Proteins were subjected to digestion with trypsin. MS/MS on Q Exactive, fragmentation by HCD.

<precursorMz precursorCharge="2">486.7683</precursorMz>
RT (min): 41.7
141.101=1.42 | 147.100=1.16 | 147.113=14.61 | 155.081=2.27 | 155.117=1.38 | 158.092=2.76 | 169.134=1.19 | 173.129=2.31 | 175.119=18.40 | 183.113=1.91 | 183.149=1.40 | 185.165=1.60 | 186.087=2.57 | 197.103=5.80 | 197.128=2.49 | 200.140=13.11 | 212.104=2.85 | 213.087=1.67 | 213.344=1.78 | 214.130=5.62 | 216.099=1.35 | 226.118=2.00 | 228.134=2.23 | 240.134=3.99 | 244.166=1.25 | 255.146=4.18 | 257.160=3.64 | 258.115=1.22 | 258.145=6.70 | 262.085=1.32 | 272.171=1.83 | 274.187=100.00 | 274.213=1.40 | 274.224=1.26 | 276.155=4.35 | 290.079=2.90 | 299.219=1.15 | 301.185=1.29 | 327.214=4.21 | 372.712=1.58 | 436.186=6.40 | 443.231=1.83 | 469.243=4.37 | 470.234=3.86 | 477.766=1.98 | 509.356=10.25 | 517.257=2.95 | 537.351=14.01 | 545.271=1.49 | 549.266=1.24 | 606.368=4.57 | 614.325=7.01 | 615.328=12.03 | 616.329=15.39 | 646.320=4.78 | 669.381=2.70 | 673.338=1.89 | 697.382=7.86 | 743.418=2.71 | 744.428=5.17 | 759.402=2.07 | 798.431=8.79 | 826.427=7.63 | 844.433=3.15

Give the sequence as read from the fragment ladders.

Since the precursor at m/z 486.7683 has charge 2+, its neutral mass is 971.522 Da.

y series | from C-terminus | start H2O + H+ (19.018):
y1 147.113: +128.095 = K
y2 276.155: +129.042 = E
y3 436.186: +160.031 = C(+57.02)
y4 549.266: +113.080 = L/I
y5 646.320: +97.054 = P
y6 759.402: +113.082 = L/I
Mass difference, last y ion to MH+: 213.13 = a gap that may be G + R, or N + V (this step gives no order)

Here is the b series, read from the N-terminus and starting from a proton (1.007):
b2 214.130: +213.123 = a gap that may be G + R, or N + V (this step gives no order)
b3 327.214: +113.084 = L/I
b5 537.351: +210.137 = a gap that may be L/I + P (this step gives no order)
b6 697.382: +160.031 = C(+57.02)
b7 826.427: +129.045 = E
End of the b ladder to MH+ - H2O: 128.09 = K

Putting the steps together: (213.123 Da)LPLC[+57.0215]EK. This is not a full sequence. L is written for L/I.

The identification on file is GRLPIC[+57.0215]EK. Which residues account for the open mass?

213.123 = GR (calculated 213.123)
The whole peptide comes to 971.522 Da, against 971.522 measured.

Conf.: secure, 99%
Peak assignments: 147.113 is y1; 197.103 is b2-NH3; 214.130 is b2; 258.145 is y2-H2O; 276.155 is y2; 299.219 is a3; 327.214 is b3; 436.186 is y3; 477.766 is prec-H2O++; 509.356 is a5; 537.351 is b5; 549.266 is y4; 646.320 is y5; 697.382 is b6; 759.402 is y6; 798.431 is a7; 826.427 is b7